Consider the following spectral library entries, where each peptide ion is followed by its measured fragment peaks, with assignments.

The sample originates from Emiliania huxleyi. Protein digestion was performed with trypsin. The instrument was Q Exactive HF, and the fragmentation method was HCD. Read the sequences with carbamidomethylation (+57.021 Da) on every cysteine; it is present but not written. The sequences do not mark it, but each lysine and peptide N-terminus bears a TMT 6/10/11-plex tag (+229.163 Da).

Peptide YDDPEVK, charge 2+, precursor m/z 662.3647
230.170 ... 100 "cleaved tag"
623.288 ... 75 "b3+"
701.440 ... 50 "y4+"
376.276 ... 39 "y1+"
508.261 ... 35 "b2+"
475.344 ... 24 "y2+"
393.234 ... 13 "b1+"
365.239 ... 11 "a1+"
188.160 ... 10
173.150 ... 9
175.119 ... 9
186.153 ... 9
551.304 ... 8
227.103 ... 7 "int PE"
176.160 ... 6
229.167 ... 5
849.383 ... 5 "b5+"
458.282 ... 4
343.254 ... 4
315.260 ... 4
248.181 ... 4
948.452 ... 4 "b6+"
604.387 ... 3 "y3+"
410.260 ... 3
436.277 ... 3
158.093 ... 3
586.376 ... 3 "y3-H2O+"
622.288 ... 3
199.108 ... 3 "int PE-CO"
493.806 ... 2
544.311 ... 2
175.157 ... 2
525.288 ... 2
547.321 ... 2
665.419 ... 1
1169.600 ... 1
313.244 ... 1
318.216 ... 1
474.243 ... 1
321.226 ... 1
920.455 ... 1 "a6+"
816.465 ... 1 "y5+"
326.172 ... 1 "int PEV"
541.318 ... 1
158.136 ... 1
630.343 ... 1
700.438 ... 1
156.123 ... 1
331.255 ... 1
415.287 ... 1
Confidence: 99%

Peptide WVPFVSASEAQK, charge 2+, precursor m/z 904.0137
230.170 ... 100 "cleaved tag"
416.250 ... 73 "b1+"
388.255 ... 30 "a1+"
515.318 ... 27 "b2+"
376.276 ... 16 "y1+"
173.150 ... 13
487.324 ... 13 "a2+"
575.372 ... 9 "y3+"
245.129 ... 8 "int PF"
186.153 ... 7
176.160 ... 7
217.134 ... 6 "int PF-CO"
188.160 ... 6
949.516 ... 6 "y7+"
504.334 ... 6 "y2+"
229.167 ... 5
1292.708 ... 5 "y10+"
415.264 ... 4
415.248 ... 4
175.157 ... 3
791.447 ... 3 "y5+"
120.081 ... 3 "immonium F"
1407.374 ... 3
344.197 ... 2 "int VPF"
704.414 ... 2 "y4+"
862.485 ... 2 "y6+"
287.192 ... 2
303.545 ... 2
1048.583 ... 2 "y8+"
342.270 ... 2
229.187 ... 2
616.350 ... 2
487.308 ... 2 "y2-NH3+"
514.316 ... 1
858.509 ... 1 "b5+"
Confidence: 99%

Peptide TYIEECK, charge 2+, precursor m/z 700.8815
230.170 ... 100 "cleaved tag"
331.218 ... 25 "b1+"
494.282 ... 18 "b2+"
376.276 ... 15 "y1+"
303.223 ... 15 "a1+"
173.150 ... 14
536.307 ... 12 "y2+"
287.192 ... 11
188.160 ... 10
186.153 ... 10
175.119 ... 9
176.160 ... 9
607.366 ... 9 "b3+"
466.287 ... 7 "a2+"
248.181 ... 7
665.350 ... 7 "y3+"
794.392 ... 6 "y4+"
579.371 ... 6 "a3+"
736.408 ... 6 "b4+"
313.208 ... 5
136.076 ... 5 "immonium Y"
120.081 ... 4
476.271 ... 4 "b2-H2O+"
306.700 ... 4
158.093 ... 3
865.451 ... 3 "b5+"
259.197 ... 3
1070.543 ... 3 "y6+"
1246.638 ... 3
175.157 ... 3
907.477 ... 3 "y5+"
249.160 ... 3
100.104 ... 3
450.255 ... 2
285.145 ... 2
229.167 ... 2
1245.638 ... 2
273.213 ... 2
1244.627 ... 2
647.339 ... 2 "y3-H2O+"
422.260 ... 2
894.454 ... 2
601.368 ... 2
1243.626 ... 2
345.197 ... 2
823.414 ... 2
504.190 ... 2
301.208 ... 2
313.244 ... 2
317.202 ... 2
1043.490 ... 2
776.382 ... 1 "y4-H2O+"
708.415 ... 1 "a4+"
543.325 ... 1
255.109 ... 1
247.197 ... 1
547.340 ... 1
272.136 ... 1
355.208 ... 1
329.239 ... 1
636.848 ... 1
277.155 ... 1
478.287 ... 1
112.087 ... 1
Confidence: 99%

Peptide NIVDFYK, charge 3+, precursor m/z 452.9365
120.081 ... 100 "immonium F"
376.276 ... 90 "y1+"
344.213 ... 73 "b1+"
230.170 ... 71 "cleaved tag"
136.076 ... 65 "immonium Y"
457.297 ... 63 "b2+"
429.303 ... 32 "a2+"
539.340 ... 30 "y2+"
671.393 ... 28 "b4+"
248.181 ... 28
235.108 ... 13
343.254 ... 11
147.077 ... 11
316.219 ... 11 "a1+"
119.050 ... 7
556.366 ... 7 "b3+"
173.150 ... 7
103.055 ... 6
188.160 ... 6
375.272 ... 5
315.260 ... 4
186.153 ... 4
176.160 ... 4
215.155 ... 4
283.144 ... 4
659.380 ... 4
331.254 ... 4
159.092 ... 4
359.249 ... 4 "y1-NH3+"
215.103 ... 4 "int VD"
658.376 ... 4
686.408 ... 3 "y3+"
570.381 ... 3
229.167 ... 3
175.087 ... 3
435.334 ... 3
343.209 ... 3
456.339 ... 3
247.197 ... 2
102.055 ... 2
402.255 ... 2
206.154 ... 2
529.336 ... 2
801.437 ... 2 "y4+"
528.371 ... 2 "a3+"
309.731 ... 2
386.261 ... 2
206.642 ... 2
175.119 ... 2
456.295 ... 2
104.107 ... 2
395.776 ... 2
361.240 ... 2
412.276 ... 2
245.092 ... 2
217.097 ... 2
273.213 ... 2
446.245 ... 2
303.545 ... 2
172.076 ... 2
336.228 ... 2
381.744 ... 1
157.126 ... 1
299.192 ... 1
Confidence: 99%

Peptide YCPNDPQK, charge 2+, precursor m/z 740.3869
230.171 ... 100 "cleaved tag"
601.388 ... 83 "y3+"
376.276 ... 43 "y1+"
393.234 ... 30 "b1+"
879.387 ... 27 "b5+"
553.265 ... 18 "b2+"
525.270 ... 18 "a2+"
365.239 ... 15 "a1+"
188.160 ... 10
462.255 ... 7
186.153 ... 7
176.160 ... 6
504.335 ... 6 "y2+"
229.167 ... 5
173.150 ... 5
327.131 ... 4 "int PND"
248.181 ... 4
600.383 ... 4
927.511 ... 4 "y6+"
487.161 ... 4 "int CPND"
514.319 ... 3
175.119 ... 3
301.207 ... 3
764.359 ... 3 "b4+"
247.197 ... 3
444.259 ... 3
226.119 ... 3 "int PQ"
331.255 ... 3
487.309 ... 2 "y2-NH3+"
273.213 ... 2
469.151 ... 2
175.157 ... 1
447.269 ... 1
359.213 ... 1
372.134 ... 1 "int CPN"
410.261 ... 1
566.351 ... 1
392.230 ... 1
213.069 ... 1
136.076 ... 1 "immonium Y"
446.271 ... 1
258.091 ... 1 "int CP"
807.404 ... 1
313.244 ... 1
Confidence: 99%

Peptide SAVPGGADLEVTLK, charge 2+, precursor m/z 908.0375
388.240 ... 100 "b2+"
230.171 ... 83 "cleaved tag"
487.308 ... 43 "b3+"
317.203 ... 42 "b1+"
360.245 ... 30 "a2+"
376.276 ... 27 "y1+"
459.313 ... 25 "a3+"
590.408 ... 14 "y3+"
398.168 ... 12 "int PGGAD"
489.360 ... 11 "y2+"
173.150 ... 10
289.208 ... 9 "a1+"
370.229 ... 8 "b2-H2O+"
352.162 ... 8
176.160 ... 7
188.160 ... 7
175.119 ... 6
689.476 ... 6 "y4+"
248.181 ... 6
301.244 ... 6
186.153 ... 6
931.604 ... 6 "y6+"
329.239 ... 5
283.140 ... 5 "int PGGA"
1328.759 ... 5 "y11+"
884.469 ... 5 "b8+"
1408.123 ... 4
380.157 ... 4
387.236 ... 4
212.103 ... 4 "int PGG"
273.213 ... 4
343.255 ... 4
136.076 ... 4
155.082 ... 3 "int PG"
229.167 ... 3
287.192 ... 3
342.234 ... 3
359.214 ... 3
255.146 ... 3
473.329 ... 3
201.124 ... 3 "int VT"
358.229 ... 3
167.082 ... 3
299.192 ... 3
458.281 ... 3
640.295 ... 3
247.197 ... 3
387.256 ... 3
158.093 ... 2
903.469 ... 2
571.367 ... 2
913.520 ... 2
183.113 ... 2 "int VT-H2O"
115.087 ... 1
120.081 ... 1
243.134 ... 1 "int LE"
301.208 ... 1
316.200 ... 1
442.323 ... 1
331.219 ... 1
486.306 ... 1
175.157 ... 1
739.365 ... 1
469.297 ... 1 "b3-H2O+"
Confidence: 99%